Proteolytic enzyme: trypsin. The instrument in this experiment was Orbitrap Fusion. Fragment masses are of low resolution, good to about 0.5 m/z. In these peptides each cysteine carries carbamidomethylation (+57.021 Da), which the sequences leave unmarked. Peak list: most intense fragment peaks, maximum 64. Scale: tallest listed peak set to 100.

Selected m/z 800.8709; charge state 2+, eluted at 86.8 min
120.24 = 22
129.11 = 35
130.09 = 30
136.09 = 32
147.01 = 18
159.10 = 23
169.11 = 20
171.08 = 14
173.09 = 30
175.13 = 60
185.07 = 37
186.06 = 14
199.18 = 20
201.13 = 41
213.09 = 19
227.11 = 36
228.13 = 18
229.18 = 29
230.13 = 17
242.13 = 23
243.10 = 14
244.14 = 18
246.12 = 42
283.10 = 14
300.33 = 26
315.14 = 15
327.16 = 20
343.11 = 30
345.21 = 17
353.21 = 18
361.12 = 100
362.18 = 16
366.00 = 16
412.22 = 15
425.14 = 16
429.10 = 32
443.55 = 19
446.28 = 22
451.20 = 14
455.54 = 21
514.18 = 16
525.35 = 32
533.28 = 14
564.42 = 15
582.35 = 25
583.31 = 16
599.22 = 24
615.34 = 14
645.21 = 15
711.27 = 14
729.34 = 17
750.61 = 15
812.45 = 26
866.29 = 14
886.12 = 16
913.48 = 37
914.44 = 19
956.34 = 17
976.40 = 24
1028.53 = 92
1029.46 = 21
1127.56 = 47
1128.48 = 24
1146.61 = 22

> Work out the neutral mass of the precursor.
With 1.00728 as the proton mass, (m/z − 1.00728) × 2 = 1599.727 Da.

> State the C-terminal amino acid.
Arginine, written R.

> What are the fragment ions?
b3 = 361.12 | y8 = 1028.53 | y1 = 175.13 | y9 = 1127.56 | b2 = 246.12 | y7 = 913.48 | imm. Y = 136.09 | b3-H2O = 343.11 | b2-NH3 = 229.18 | y6 = 812.45 | y4 = 582.35 | y9 13C = 1128.48 | a4 = 446.28 | y8 13C = 1029.46 | y7 13C = 914.44 | b3 13C = 362.18 | y9²⁺ or y4-H2O = 564.42 | y5 = 711.27 | y3 = 451.20

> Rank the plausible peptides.
MNDLVDTTEMYLR
Certainty: very strong

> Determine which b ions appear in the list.
b2 and b3.

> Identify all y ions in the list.
y1, y3, y4, y5, y6, y7, y8 and y9.

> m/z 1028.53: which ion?
At m/z 1028.53: y8, corresponding to the last 8 residues (DTTEMYLR), charge 1+.